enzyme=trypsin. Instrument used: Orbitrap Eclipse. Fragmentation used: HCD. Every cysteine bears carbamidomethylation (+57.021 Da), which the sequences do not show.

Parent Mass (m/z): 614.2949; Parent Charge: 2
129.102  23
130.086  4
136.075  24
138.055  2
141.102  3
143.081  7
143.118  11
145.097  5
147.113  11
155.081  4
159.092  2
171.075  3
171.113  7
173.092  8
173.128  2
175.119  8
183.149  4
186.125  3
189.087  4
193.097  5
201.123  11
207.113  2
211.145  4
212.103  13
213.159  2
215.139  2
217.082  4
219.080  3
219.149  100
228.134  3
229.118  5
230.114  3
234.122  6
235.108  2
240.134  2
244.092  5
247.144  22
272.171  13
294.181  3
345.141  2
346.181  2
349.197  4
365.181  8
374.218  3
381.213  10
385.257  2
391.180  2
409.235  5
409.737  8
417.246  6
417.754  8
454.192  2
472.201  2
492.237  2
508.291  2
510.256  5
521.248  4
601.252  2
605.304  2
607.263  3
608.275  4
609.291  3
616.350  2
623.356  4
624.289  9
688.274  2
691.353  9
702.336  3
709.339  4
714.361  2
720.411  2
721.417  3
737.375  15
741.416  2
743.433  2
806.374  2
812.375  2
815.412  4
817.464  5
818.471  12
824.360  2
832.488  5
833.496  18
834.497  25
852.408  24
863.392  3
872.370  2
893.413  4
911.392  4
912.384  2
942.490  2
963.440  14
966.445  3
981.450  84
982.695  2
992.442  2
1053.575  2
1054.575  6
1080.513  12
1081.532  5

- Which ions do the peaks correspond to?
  {"147.113": "y1", "294.181": "y2", "381.213": "y3", "510.256": "y4", "737.375": "y6", "852.408": "y7", "981.450": "y8", "1080.513": "y9", "247.144": "b2", "129.102": "y1-H2O", "130.086": "y1-NH3", "963.440": "y8-H2O", "219.149": "a2", "189.087": "int(ES-CO)", "201.123": "int(VE-CO)", "207.113": "int(SF-CO)", "217.082": "int(ES)", "228.134": "int(LN)", "229.118": "int(VE)", "235.108": "int(SF)", "244.092": "int(NE)", "472.201": "int(EDLN)"}

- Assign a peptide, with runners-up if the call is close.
  FVEDLNESFK (99%)

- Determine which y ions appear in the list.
  y1, y2, y3, y4, y6, y7, y8 and y9.

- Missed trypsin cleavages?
  Missed sites: 0.